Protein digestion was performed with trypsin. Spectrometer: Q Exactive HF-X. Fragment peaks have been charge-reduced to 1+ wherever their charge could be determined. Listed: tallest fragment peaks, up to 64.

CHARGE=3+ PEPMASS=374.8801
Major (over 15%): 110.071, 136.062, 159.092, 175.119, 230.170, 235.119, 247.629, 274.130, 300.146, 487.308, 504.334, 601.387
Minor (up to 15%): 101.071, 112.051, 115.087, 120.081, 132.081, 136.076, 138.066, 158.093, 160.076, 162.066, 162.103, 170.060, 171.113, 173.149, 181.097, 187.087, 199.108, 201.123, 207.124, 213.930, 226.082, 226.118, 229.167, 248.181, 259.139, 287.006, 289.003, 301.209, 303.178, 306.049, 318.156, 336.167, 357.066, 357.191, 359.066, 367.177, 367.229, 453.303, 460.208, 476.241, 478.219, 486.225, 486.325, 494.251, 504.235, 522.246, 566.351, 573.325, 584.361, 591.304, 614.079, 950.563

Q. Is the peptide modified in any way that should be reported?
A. Yes: a TMT 6/10/11-plex tag on K7.

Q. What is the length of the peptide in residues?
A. A total of 7 residues.

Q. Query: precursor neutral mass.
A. Result 1121.618 Da; calc: (m/z − 1.00728) × 3.

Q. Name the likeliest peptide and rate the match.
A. HPTWPQK(tmt) (high)

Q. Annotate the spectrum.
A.
504.334  y2
601.387  y3
235.119  b2
336.167  b3
522.246  b4
486.325  y2-H2O
487.308  y2-NH3
584.361  y3-NH3
318.156  b3-H2O
504.235  b4-H2O
207.124  a2
494.251  a4
171.113  int(PT-CO)
181.097  int(PT-H2O)
199.108  int(PT)
226.118  int(PQ)
101.071  immonium Q
110.071  immonium H
159.092  immonium W
230.170  intact tag

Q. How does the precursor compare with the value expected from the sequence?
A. From the calculated m/z, 374.8801, an error of 0.0 ppm follows.

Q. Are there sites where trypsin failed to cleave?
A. Zero.

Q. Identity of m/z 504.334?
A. The peak at m/z 504.334 is y2: the last 2 residues (QK), charge 1+.

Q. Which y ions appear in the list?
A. y2 and y3.